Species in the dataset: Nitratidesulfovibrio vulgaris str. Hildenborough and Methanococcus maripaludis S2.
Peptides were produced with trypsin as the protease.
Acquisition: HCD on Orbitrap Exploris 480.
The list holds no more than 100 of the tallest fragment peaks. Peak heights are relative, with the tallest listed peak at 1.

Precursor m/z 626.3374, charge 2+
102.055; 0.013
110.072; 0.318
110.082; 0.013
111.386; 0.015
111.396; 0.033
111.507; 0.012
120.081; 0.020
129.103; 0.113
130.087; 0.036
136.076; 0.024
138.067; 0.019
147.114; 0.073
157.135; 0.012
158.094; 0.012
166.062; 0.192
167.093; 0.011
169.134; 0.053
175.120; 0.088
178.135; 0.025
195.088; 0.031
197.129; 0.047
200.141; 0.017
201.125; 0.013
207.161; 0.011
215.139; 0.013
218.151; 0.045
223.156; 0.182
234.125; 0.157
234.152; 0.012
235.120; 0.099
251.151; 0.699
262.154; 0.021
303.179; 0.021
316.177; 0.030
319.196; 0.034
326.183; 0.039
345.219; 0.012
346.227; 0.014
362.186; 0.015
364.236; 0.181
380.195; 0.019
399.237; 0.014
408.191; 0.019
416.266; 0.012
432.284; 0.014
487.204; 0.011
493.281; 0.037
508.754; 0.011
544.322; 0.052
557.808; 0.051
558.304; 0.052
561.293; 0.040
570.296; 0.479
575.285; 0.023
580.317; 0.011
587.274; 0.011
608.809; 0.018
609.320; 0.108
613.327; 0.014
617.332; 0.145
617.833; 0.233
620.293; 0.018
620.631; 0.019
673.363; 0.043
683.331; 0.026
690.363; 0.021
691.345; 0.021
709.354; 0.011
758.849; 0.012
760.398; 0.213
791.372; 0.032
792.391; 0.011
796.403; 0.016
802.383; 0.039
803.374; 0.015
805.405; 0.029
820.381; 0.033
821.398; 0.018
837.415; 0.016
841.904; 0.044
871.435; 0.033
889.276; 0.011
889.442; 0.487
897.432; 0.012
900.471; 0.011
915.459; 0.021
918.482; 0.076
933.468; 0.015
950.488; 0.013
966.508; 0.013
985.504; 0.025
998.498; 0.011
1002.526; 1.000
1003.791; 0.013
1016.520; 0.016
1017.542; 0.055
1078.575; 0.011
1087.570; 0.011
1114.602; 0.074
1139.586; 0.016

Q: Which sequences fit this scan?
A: HPVIDEEITAK, probability 99%

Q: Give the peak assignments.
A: imm. E 102.055 | imm. H 110.072 | y1-H2O 129.103 | y1-NH3 130.087 | y1 147.114 | y2-H2O 200.141 | y2-NH3 201.125 | y2 218.151 | b2 235.120 | b3-H2O 316.177 | y3 319.196 | y4 432.284 | b9-H2O²⁺ 508.754 | y10²⁺ 557.808 | precursor-H2O²⁺ 617.332 | y6 690.363 | b6 691.345 | a7 792.391 | b7-H2O 802.383 | y7 805.405 | b7 820.381 | y8-H2O 900.471 | b8-H2O 915.459 | y8 918.482 | b8 933.468 | b9-H2O 1016.520 | y9 1017.542 | y10 1114.602

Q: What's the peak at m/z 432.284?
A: The signal at m/z 432.284 corresponds to y4, namely the last 4 residues (ITAK), charge 1+.